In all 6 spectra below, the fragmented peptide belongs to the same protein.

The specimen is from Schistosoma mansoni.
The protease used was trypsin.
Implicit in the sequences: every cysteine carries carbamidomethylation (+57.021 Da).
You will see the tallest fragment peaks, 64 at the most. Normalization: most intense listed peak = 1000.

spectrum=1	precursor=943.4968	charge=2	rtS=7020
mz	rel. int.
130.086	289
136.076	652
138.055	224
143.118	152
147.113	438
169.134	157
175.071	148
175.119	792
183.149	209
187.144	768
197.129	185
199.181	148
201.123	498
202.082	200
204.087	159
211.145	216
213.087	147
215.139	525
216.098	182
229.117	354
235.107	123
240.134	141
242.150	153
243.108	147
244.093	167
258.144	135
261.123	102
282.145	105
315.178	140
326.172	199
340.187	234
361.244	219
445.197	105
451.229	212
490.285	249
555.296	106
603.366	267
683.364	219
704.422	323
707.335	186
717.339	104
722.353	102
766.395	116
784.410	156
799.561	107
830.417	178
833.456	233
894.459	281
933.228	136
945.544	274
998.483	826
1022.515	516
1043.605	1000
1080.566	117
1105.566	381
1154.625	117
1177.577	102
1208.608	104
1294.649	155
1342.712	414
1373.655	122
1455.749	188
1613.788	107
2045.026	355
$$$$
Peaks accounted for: y_1 +K = 147.113 | y_3 +TL = 361.244 | y_4 +E = 490.285 | y_5 +L = 603.366 | y_6 +T = 704.422 | y_7 +E = 833.456 | y_9 +PL = 1043.605 | y_12 +GNQ = 1342.712 | b_2 +TL = 215.139 | y_1-NH3 = 130.086 | y_10-NH3 = 1154.625 | y_14-NH3++ = 784.410 | b_2-H2O = 197.129 | a_2 = 187.144 | int. PLE = 340.187 | int. PLETLE = 683.364
First choice: TLSNQGNQPLETLETLK (confidence 99%)

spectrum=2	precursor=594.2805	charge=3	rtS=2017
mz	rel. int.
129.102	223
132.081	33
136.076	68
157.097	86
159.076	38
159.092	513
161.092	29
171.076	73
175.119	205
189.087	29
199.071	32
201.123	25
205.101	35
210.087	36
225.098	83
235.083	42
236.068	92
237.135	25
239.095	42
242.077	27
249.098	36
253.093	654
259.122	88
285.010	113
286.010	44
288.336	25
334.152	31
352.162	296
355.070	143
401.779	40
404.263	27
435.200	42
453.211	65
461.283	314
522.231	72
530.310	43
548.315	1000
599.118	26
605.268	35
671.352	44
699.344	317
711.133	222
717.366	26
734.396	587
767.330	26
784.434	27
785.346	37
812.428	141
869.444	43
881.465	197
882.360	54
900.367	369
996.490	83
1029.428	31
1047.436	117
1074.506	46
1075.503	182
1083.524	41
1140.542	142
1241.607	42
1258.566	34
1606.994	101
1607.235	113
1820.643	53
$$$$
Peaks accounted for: y_1 +R = 175.119 | y_3 +TK = 404.263 | y_4 +G = 461.283 | y_5 +S = 548.315 | y_6 +W = 734.396 | y_7 +F = 881.465 | y_8 +D = 996.490 | y_9 +S = 1083.524 | y_10 +G = 1140.542 | y_11 +T = 1241.607 | b_2 +DH = 253.093 | b_3 +V = 352.162 | b_4 +T = 453.211 | b_8 = 785.346 | b_9 +D = 900.367 | b_10 +F = 1047.436 | y_5-H2O = 530.310 | y_6-NH3 = 717.366 | b_2-H2O = 235.083 | b_3-H2O = 334.152 | b_4-H2O = 435.200 | b_5-H2O = 522.231 | b_8-H2O = 767.330 | b_9-H2O = 882.360 | b_10-H2O = 1029.428 | a_2 = 225.098 | int. TG = 159.076 | int. TS-CO = 161.092 | int. TS-H2O = 171.076 | int. TS = 189.087 | int. VT = 201.123 | int. HV = 237.135 | Imm-W = 159.092
First choice: DHVTSTGSDFWSGTKR (confidence 99%)

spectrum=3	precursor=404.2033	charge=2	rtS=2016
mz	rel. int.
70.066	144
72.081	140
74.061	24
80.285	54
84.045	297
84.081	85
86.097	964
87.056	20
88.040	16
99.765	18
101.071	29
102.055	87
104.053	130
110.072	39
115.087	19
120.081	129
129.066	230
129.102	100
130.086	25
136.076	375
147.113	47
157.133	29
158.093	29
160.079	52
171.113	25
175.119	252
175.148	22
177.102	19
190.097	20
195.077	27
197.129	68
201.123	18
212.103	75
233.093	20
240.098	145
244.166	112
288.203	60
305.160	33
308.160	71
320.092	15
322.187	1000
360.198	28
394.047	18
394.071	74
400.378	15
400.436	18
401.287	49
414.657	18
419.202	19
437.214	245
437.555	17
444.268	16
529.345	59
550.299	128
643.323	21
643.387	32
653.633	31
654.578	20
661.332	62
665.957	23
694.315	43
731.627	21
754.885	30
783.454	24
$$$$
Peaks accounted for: y_1 +R = 175.119 | y_2 +F = 322.187 | y_3 +D = 437.214 | y_6 +GAE = 694.315 | b_2 +LG = 171.113 | y_1-NH3 = 158.093 | y_2-NH3 = 305.160 | y_3-H2O = 419.202 | int. GA-CO = 101.071 | int. GA = 129.066 | Imm-E-H2O = 84.045 | Imm-L/I = 86.097 | Imm-D = 88.040 | Imm-E = 102.055 | Imm-F = 120.081
First choice: LGAEDFR (confidence 85%); or LAADDFR (confidence 5%)
The evidence is split between these peptides.

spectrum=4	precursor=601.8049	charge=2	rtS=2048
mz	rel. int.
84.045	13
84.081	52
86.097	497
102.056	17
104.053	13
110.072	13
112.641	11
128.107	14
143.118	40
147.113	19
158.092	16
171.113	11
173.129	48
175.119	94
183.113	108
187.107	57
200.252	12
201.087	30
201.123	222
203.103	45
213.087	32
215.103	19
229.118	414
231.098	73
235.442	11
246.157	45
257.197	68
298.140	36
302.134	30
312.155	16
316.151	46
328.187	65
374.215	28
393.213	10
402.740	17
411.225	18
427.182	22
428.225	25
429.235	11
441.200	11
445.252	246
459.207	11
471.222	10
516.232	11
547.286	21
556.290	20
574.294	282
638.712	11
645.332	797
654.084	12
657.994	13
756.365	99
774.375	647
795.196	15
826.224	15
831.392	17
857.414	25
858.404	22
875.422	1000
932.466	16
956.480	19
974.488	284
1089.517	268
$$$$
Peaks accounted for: y_1 +R = 175.119 | y_2 +A = 246.157 | y_3 +Q = 374.215 | y_4 +A = 445.252 | y_5 +E = 574.294 | y_6 +A = 645.332 | y_7 +E = 774.375 | y_8 +T = 875.422 | y_9 +V = 974.488 | y_10 +D = 1089.517 | b_2 +ID = 229.118 | b_3 +V = 328.187 | b_4 +T = 429.235 | y_1-NH3 = 158.092 | y_4-NH3 = 428.225 | y_5-H2O = 556.290 | y_7-H2O = 756.365 | y_8-H2O = 857.414 | y_8-NH3 = 858.404 | y_9-H2O = 956.480 | b_4-H2O = 411.225 | a_2 = 201.123 | int. DV-CO = 187.107 | int. EA = 201.087 | int. TE-CO = 203.103 | int. TE-H2O = 213.087 | int. DV = 215.103 | int. TE = 231.098 | int. DVT-H2O = 298.140 | int. TEA = 302.134 | int. DVT = 316.151 | Imm-E-H2O = 84.045 | Imm-L/I = 86.097 | Imm-E = 102.056
First choice: IDVTEAEAQAR (confidence 99%)

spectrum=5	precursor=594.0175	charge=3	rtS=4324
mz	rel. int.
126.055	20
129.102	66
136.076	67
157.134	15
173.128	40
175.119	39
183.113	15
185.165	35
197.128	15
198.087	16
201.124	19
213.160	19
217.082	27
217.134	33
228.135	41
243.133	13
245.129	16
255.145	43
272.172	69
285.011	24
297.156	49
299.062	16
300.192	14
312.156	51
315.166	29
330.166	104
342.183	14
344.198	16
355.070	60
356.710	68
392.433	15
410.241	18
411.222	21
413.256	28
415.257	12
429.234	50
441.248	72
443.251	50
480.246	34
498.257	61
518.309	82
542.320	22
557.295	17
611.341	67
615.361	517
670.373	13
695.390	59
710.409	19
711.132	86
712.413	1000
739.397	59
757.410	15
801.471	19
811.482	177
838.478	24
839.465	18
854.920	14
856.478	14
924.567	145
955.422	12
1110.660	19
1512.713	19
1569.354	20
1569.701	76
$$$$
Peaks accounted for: y_1 +R = 175.119 | y_2 +P = 272.172 | y_4 +FV = 518.309 | y_5 +P = 615.361 | y_6 +P = 712.413 | y_6++ = 356.710 | y_7 +V = 811.482 | y_8 +I = 924.567 | y_10 +SV = 1110.660 | b_2 +IS = 201.124 | b_3 +E = 330.166 | b_4 +I = 443.251 | b_5 +V = 542.320 | b_6 +Q = 670.373 | b_7 +S = 757.410 | b_8 +V = 856.478 | y_2-NH3 = 255.145 | y_6-NH3 = 695.390 | b_2-H2O = 183.113 | b_3-H2O = 312.156 | b_7-H2O = 739.397 | a_2 = 173.128 | a_4 = 415.257 | int. IV-CO = 185.165 | int. VP = 197.128 | int. IV = 213.160 | int. SE = 217.082 | int. PF-CO = 217.134 | int. VQ = 228.135 | int. EI = 243.133 | int. PF = 245.129 | int. VQS-H2O = 297.156 | int. SVI = 300.192 | int. VQS = 315.166 | int. PPF = 342.183 | int. PFV = 344.198 | int. SEIV = 429.234 | int. VPPF = 441.248
First choice: ISEIVQSVIVPPFVPR (confidence 99%)

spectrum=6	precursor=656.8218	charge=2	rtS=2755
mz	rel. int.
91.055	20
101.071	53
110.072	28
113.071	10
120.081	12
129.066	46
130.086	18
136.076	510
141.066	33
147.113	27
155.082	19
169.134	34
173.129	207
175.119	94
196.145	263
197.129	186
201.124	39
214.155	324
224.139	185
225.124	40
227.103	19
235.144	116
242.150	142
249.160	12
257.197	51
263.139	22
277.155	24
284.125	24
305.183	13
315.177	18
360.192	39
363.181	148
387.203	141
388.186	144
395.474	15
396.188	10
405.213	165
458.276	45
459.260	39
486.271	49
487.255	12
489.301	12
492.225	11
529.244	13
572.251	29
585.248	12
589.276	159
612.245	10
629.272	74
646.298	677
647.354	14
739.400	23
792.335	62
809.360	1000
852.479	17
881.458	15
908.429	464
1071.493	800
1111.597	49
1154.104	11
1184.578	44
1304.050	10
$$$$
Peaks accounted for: y_1 +R = 175.119 | y_3 +GM = 363.181 | y_4 +E = 492.225 | y_5 +P = 589.276 | y_6 +G = 646.298 | y_7 +Y = 809.360 | y_8 +V = 908.429 | y_9 +Y = 1071.493 | y_10 +L = 1184.578 | b_2 +QL = 242.150 | b_3 +Y = 405.213 | y_5-NH3 = 572.251 | y_6-NH3 = 629.272 | y_7-NH3 = 792.335 | b_2-H2O = 224.139 | b_2-NH3 = 225.124 | b_3-H2O = 387.203 | b_3-NH3 = 388.186 | b_4-H2O = 486.271 | b_4-NH3 = 487.255 | a_1 = 101.071 | a_2 = 214.155 | int. GP = 155.082 | int. PE = 227.103 | int. YV-CO = 235.144 | int. LY-CO = 249.160 | int. YV = 263.139 | int. LY = 277.155 | int. GPE = 284.125 | Imm-Y = 136.076
First choice: QLYVYGPEGMR (confidence 99%)
Looks chimeric with: TVGTTLSYAISAK [z=2] - y_1 = 147.113 | b_2 = 201.124 | y_3 = 305.183 | y_5 = 489.301 | y_7 = 739.400 | y_8 = 852.479 | y_11 = 1111.597

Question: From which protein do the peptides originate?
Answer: E1 ubiquitin-activating enzyme (A0A3Q0KRK3).

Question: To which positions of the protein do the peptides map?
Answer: QLYVYGPEGMR (52-62), LGAEDFR (146-152), TLSNQGNQPLETLETLK (676-692), DHVTSTGSDFWSGTKR (732-747), ISEIVQSVIVPPFVPR (787-802), IDVTEAEAQAR (807-817).

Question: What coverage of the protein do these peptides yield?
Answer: 78 of 1057 amino acid residues (7%).